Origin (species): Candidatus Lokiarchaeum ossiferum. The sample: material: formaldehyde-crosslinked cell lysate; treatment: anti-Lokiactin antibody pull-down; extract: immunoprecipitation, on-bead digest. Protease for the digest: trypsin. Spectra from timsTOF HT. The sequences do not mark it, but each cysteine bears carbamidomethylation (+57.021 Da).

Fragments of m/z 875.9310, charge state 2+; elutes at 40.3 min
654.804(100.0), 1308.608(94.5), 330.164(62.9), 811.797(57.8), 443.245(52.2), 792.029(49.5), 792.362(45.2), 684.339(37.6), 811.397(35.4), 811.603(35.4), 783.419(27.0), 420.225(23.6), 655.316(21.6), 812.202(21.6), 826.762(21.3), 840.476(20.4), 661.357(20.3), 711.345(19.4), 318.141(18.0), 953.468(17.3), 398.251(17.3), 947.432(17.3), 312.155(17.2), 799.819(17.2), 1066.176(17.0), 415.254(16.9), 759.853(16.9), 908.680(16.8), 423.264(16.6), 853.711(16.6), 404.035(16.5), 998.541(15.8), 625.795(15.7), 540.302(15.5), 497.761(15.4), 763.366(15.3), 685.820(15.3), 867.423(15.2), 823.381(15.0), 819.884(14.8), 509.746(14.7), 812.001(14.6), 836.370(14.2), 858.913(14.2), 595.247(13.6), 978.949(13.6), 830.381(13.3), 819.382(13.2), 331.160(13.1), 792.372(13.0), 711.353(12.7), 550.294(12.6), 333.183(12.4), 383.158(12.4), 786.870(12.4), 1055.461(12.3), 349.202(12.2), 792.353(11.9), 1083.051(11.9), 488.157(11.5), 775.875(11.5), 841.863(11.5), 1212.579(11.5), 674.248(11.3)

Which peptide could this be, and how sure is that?
ISELPEEEYIQSGTR (0.99)

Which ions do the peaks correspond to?
y(3) (333.183); y(4) (420.225); y(6) (661.357); y(8) (953.468); y(11) (1308.608); y(11)++ (654.804); y(12)++ (711.353); y(13)++ (775.875); y(14)++ (819.382); b(3) (330.164); b(4) (443.245); b(5) (540.302); b(3)-H2O (312.155); a(4) (415.254); prec-NH3++ (867.423); y(14)++ isotope (819.884)